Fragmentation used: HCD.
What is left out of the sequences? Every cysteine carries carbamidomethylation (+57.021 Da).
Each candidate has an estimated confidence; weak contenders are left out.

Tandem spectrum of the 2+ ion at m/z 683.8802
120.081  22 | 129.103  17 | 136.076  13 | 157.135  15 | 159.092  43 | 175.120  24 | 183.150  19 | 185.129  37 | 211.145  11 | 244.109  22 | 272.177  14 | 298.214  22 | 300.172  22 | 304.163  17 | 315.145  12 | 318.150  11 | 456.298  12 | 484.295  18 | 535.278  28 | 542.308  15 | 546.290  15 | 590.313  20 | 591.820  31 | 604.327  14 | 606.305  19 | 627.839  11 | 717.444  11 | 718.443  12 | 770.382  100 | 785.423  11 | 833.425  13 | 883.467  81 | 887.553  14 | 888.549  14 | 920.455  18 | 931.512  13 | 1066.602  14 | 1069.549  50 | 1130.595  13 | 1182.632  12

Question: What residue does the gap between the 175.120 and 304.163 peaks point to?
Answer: That is a gap of 129.043, so it matches glutamate (E) (residue mass 129.043).

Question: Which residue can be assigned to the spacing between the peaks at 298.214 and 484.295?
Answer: They sit 186.081 apart, and that matches tryptophan (W) (residue mass 186.079).

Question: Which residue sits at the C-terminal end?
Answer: Arginine, symbol R.

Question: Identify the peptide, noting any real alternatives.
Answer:
#1 LALWLSHLEER, secure

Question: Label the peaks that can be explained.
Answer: 157.135 -> a2, 159.092 -> immonium W, 175.120 -> y1, 185.129 -> b2, 272.177 -> int. LW-CO, 298.214 -> b3, 300.172 -> int. LW, 304.163 -> y2, 456.298 -> a4, 484.295 -> b4, 535.278 -> y8 2+, 546.290 -> y4, 591.820 -> y9 2+, 770.382 -> y6, 883.467 -> y7, 1069.549 -> y8, 1182.632 -> y9

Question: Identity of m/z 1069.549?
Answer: The peak at m/z 1069.549 is assigned to y8, which represents the last 8 residues (WLSHLEER), charge 1+.

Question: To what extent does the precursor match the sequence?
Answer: Calc. m/z 683.8775, error +3.9 ppm.

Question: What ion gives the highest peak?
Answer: The m/z 770.382 peak is y6, meaning the last 6 residues (SHLEER), charge 1+.

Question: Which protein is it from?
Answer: Protein Smaug homolog 2 (SAMD4B, Q5PRF9), residues 143 to 153.